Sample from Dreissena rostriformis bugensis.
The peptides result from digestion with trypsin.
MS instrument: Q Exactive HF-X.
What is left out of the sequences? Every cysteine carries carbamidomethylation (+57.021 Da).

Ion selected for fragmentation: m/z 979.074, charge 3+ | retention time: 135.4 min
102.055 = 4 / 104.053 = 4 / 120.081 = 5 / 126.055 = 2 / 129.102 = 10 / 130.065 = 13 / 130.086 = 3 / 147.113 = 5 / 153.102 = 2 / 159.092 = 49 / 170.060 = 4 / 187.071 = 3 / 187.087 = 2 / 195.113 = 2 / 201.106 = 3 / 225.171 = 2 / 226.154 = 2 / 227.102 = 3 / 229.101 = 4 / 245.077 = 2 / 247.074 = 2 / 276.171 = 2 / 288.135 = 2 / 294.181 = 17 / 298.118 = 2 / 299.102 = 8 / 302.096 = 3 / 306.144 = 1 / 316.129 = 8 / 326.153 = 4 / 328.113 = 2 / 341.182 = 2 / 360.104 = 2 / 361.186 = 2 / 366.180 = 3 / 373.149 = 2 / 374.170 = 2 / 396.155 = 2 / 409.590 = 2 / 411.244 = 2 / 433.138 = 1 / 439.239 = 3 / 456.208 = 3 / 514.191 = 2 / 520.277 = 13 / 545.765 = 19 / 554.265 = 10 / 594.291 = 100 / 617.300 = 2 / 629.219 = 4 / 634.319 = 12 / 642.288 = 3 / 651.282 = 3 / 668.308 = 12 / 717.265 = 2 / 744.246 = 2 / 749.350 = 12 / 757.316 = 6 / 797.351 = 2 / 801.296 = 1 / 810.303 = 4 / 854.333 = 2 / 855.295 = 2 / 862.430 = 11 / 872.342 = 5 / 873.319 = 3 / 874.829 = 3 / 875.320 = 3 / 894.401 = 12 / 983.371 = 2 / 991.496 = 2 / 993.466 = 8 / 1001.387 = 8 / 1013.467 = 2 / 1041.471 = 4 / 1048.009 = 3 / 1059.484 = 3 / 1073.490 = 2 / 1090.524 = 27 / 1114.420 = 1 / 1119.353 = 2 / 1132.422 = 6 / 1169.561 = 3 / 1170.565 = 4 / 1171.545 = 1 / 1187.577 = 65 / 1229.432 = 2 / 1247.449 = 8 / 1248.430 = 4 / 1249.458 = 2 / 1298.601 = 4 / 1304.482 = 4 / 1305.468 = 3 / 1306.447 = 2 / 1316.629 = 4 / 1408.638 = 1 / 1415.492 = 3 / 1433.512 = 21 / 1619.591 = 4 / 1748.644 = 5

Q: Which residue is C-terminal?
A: Lysine (K)

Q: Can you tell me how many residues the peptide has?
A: 24 residues.

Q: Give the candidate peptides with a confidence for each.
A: {"KPDDWDDEMDGEWEPPMIDNPEFK": 0.99}

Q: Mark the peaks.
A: 594.291 -> y10(2+), 1187.577 -> y10, 159.092 -> imm(W), 1090.524 -> y9, 1433.512 -> b12, 545.765 -> y9(2+), 294.181 -> y2, 520.277 -> y4, 749.350 -> y6, 668.308 -> int PPMIDN, 634.319 -> y5, 862.430 -> y7, 554.265 -> int PPMID, 129.102 -> y1-H2O, 993.466 -> y8, 1001.387 -> b8, 316.129 -> int EW, 1247.449 -> b10, 1132.422 -> b9, 757.316 -> b6, 120.081 -> imm(F), 147.113 -> y1, 1748.644 -> b14, 872.342 -> b7, 229.101 -> int PM, 102.055 -> imm(E), 1316.629 -> y11, 1304.482 -> b11, 104.053 -> imm(M), 1298.601 -> y11-H2O, 326.153 -> int PPM, 810.303 -> b13(2+), 1170.565 -> y10-NH3, 1619.591 -> b13, 629.219 -> int PDDWD, 439.239 -> int PPMI, 1415.492 -> b12-H2O, 130.086 -> y1-NH3, 201.106 -> int PM-CO, 874.829 -> b14(2+), 642.288 -> b5, 302.096 -> int DGE, 1169.561 -> y10-H2O, 187.071 -> int GE, 227.102 -> int EP, 456.208 -> b4, 744.246 -> int PDDWDD, 226.154 -> b2, 245.077 -> int DE, 288.135 -> int EW-CO, 1229.432 -> b10-H2O, 328.113 -> int PDD, 298.118 -> int EW-H2O, 1073.490 -> y9-NH3, 373.149 -> int GEW, 195.113 -> int PP, 247.074 -> int MD, 617.300 -> y5-NH3, 360.104 -> int DDE, 854.333 -> b7-H2O, 276.171 -> y2-H2O, 983.371 -> b8-H2O, 514.191 -> int PDDW, 374.170 -> int PEF, 341.182 -> b3, 717.265 -> b12(2+), 801.296 -> b13-H2O(2+), 433.138 -> int EMDG, 1114.420 -> b9-H2O

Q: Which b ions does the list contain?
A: b2, b3, b4, b5, b6, b7, b8, b9, b10, b11, b12, b13 and b14.

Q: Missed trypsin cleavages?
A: Zero.